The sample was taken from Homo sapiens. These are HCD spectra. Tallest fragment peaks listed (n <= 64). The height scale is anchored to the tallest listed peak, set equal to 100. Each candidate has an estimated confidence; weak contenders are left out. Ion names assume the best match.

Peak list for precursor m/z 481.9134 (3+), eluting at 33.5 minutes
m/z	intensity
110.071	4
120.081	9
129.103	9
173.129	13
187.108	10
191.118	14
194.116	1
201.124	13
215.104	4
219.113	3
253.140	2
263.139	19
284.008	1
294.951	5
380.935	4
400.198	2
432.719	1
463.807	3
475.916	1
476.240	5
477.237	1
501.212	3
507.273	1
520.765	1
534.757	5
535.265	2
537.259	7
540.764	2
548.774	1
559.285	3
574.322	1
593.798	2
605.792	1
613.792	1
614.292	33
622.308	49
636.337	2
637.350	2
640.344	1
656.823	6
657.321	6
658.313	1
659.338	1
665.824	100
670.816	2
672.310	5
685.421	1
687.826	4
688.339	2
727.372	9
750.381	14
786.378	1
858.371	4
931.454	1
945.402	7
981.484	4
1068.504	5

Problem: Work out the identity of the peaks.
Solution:
263.139  y2
400.198  y3
672.310  y6
858.371  y8
945.402  y9
537.259  y10^2
593.798  y11^2
622.308  y12^2
665.824  y13^2
201.124  b2
613.792  y12-NH3^2
656.823  y13-H2O^2
173.129  a2
475.916  precursor-H2O^3
476.240  precursor-NH3^3
110.071  imm H
120.081  imm F
657.321  y13-H2O^2 13C

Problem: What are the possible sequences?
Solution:
1) ISGLKSGEGSQHPF, very high, 99%

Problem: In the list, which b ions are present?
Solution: b2.

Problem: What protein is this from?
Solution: Protein Hikeshi (HIKESHI, Q53FT3), residues 84 to 97.

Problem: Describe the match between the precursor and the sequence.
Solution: m/z (calc) = 481.9124; error = +2.1 ppm.